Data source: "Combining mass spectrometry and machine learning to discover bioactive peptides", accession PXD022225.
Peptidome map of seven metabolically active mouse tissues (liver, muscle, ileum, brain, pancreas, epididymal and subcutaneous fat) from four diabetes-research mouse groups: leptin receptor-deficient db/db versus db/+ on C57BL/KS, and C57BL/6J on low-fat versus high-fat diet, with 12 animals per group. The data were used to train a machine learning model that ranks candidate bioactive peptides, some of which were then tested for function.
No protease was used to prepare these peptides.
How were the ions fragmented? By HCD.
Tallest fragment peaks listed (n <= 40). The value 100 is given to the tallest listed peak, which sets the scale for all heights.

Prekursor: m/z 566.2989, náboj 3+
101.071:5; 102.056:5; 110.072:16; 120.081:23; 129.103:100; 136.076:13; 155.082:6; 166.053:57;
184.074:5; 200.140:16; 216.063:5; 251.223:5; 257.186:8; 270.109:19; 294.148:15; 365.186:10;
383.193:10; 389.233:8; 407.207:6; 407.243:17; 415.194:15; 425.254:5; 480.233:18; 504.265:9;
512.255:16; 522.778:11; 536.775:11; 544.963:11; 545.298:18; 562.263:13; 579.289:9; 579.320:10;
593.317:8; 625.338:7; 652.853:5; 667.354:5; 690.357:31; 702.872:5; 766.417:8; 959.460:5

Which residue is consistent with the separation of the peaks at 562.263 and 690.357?
Taking the difference yields 128.094, in agreement with lysine (K), residue mass 128.095.

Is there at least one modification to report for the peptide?
Yes, it bears acetylation on the N-terminus and oxidation on M14.

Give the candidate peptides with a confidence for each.
(ac)-TRDFKPGDLIFAKM(ox), probability 0.99

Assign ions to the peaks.
y1-CH4SO	102.056
Imm-F	120.081
int(PG)	155.082
y1	166.053
int(AK)	200.140
int(PGD)	270.109
y2	294.148
y3	365.186
int(PGDL)	383.193
b3	415.194
b8++	480.233
y9++	504.265
y4	512.255
b9++	536.775
precursor-CH4SO+++	544.963
precursor-CH4SO+++ 13C	545.298
b4	562.263
b10++	593.317
y5	625.338
b5	690.357
b13++	766.417
b8	959.460

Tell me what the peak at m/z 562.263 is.
m/z 562.263 corresponds to b4, i.e. the first 4 residues (TRDF), charge 1+.

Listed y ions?
y1, y2, y3, y4, y5 and y9.

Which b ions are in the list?
b3, b4, b5, b8, b9, b10 and b13.